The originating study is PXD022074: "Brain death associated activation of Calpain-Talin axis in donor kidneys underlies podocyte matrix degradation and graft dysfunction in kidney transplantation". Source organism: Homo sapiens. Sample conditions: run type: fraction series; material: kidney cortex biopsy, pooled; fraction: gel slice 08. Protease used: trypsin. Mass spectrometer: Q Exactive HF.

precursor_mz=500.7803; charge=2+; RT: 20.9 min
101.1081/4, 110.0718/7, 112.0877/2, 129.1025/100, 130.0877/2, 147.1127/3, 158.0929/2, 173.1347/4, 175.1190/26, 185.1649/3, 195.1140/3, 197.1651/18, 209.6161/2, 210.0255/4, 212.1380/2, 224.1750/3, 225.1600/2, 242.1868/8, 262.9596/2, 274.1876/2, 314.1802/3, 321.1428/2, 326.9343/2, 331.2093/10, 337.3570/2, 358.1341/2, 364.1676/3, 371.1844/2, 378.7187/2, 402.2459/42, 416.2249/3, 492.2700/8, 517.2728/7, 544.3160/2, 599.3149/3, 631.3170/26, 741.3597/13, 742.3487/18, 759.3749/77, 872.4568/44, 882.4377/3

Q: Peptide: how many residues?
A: 9 residues in total.

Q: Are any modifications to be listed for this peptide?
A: The answer is no.

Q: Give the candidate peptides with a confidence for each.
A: KIQNDAGVR (almost certain)

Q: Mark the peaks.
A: y7+ (759.3749), y8+ (872.4568), y4+ (402.2459), y6+ (631.3170), y1+ (175.1190), y7-NH3+ (742.3487), y7-H2O+ (741.3597), y3+ (331.2093), parent-NH3++ (492.2700), b2+ (242.1868), y5+ (517.2728), a1+ (101.1081), b5+ (599.3149), b2-H2O+ (224.1750), y3-NH3+ (314.1802), b2-NH3+ (225.1600), y7-H2O++ (371.1844), R-NH3 immonium (112.0877), y1-NH3+ (158.0929), internal QND (358.1341), y2+ (274.1876)

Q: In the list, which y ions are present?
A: y1, y2, y3, y4, y5, y6, y7 and y8.